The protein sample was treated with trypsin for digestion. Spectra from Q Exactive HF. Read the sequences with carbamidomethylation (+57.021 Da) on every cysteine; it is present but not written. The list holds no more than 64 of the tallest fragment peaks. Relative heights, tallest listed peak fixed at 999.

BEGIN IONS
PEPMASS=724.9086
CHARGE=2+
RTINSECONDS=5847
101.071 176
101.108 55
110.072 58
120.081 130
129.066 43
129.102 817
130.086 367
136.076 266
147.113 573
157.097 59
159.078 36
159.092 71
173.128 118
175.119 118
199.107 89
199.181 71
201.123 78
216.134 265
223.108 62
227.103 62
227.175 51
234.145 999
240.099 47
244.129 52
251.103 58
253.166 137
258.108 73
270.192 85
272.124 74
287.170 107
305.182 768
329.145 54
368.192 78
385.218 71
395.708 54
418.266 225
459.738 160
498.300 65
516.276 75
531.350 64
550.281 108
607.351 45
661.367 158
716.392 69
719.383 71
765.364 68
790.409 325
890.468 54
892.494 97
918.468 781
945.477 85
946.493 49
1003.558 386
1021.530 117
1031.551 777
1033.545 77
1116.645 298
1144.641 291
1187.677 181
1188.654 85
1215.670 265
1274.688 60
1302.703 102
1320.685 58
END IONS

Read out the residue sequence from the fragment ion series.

Given a precursor m/z of 724.9086 and a charge of 2+, the neutral mass equals 1447.803 Da.

The y series is read from the C-terminus and starts from water plus a proton (19.018):
y1 147.113: +128.095 = K
y2 234.145: +87.032 = S
y3 305.182: +71.037 = A
y4 418.266: +113.084 = L/I
y5 531.350: +113.084 = L/I
Gap from the last y ion to MH+: 917.46 = an unread stretch

b ions read from the N-terminal end; the starting point is a proton (1.007):
b2 270.192: +269.185 = possibly L/I + R (order not shown)
b3 385.218: +115.026 = D
b4 498.300: +113.082 = L/I
b5 661.367: +163.067 = Y
b6 790.409: +129.042 = E
b7 918.468: +128.059 = Q
b8 1031.551: +113.083 = L/I
b9 1144.641: +113.090 = L/I
b10 1215.670: +71.029 = A
b11 1302.703: +87.033 = S
From the last b ion to the whole peptide (MH+ - H2O): 128.10 = K

Result: {269.185}DLYEQLLASK, incomplete where a mass is shown. I and L are not distinguished.

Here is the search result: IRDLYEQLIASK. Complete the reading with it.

The gap of 269.185 is IR, calculated 269.185.
Total: 1447.803 Da calculated, 1447.803 Da from the precursor.

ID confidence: near certain, 99%
Assignments:
147.113: y1 +K
234.145: y2 +S
305.182: y3 +A
418.266: y4 +I
531.350: y5 +L
270.192: b2 +IR
385.218: b3 +D
498.300: b4 +L
661.367: b5 +Y
790.409: b6 +E
395.708: b6^2
918.468: b7 +Q
459.738: b7^2
1031.551: b8 +L
516.276: b8^2
1144.641: b9 +I
1215.670: b10 +A
1302.703: b11 +S
129.102: y1-H2O
130.086: y1-NH3
216.134: y2-H2O
287.170: y3-H2O
253.166: b2-NH3
368.192: b3-NH3
890.468: a7
1003.558: a8
1116.645: a9
1187.677: a10
716.392: p-NH3^2
159.078: AS internal
199.181: LI-CO internal
227.175: LI internal
240.099: EQ-H2O internal
258.108: EQ internal
101.071: imm. Q
101.108: imm. K
136.076: imm. Y